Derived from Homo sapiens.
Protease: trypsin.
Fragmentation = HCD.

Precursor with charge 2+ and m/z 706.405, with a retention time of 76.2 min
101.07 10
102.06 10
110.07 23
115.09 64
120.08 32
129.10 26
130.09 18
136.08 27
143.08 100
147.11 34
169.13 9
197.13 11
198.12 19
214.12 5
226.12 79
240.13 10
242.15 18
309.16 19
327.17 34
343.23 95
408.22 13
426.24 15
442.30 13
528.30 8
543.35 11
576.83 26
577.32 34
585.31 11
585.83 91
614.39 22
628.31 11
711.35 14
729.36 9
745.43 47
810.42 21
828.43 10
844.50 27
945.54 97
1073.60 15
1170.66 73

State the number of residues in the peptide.
13 residues in total.

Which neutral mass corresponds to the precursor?
The m/z less the proton mass (1.00728), all multiplied by 2, is 1410.795 Da.

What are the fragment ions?
y1 at 147.11, y3 at 343.23, y4 at 442.30, y5 at 543.35, y6 at 614.39, y7 at 745.43, y8 at 844.50, y9 at 945.54, y10 at 1073.60, y11 at 1170.66, y11²⁺ at 585.83, b1 at 143.08, b2 at 242.15, y1-H2O at 129.10, y1-NH3 at 130.09, y10-H2O²⁺ at 528.30, y11-H2O²⁺ at 576.83, y11-NH3²⁺ at 577.32, a1 at 115.09, VP-CO internal at 169.13, VP internal at 197.13, PQ-CO internal at 198.12, PQ internal at 226.12, PQT-H2O internal at 309.16, PQT internal at 327.17, VPQT internal at 426.24, PQTVMA internal at 628.31, imm Q at 101.07

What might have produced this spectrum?
[Carbamyl]-VVPQTVMATVPVK
Confidence: confident, 99%
Could also be: none in contention

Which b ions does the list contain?
b1 and b2.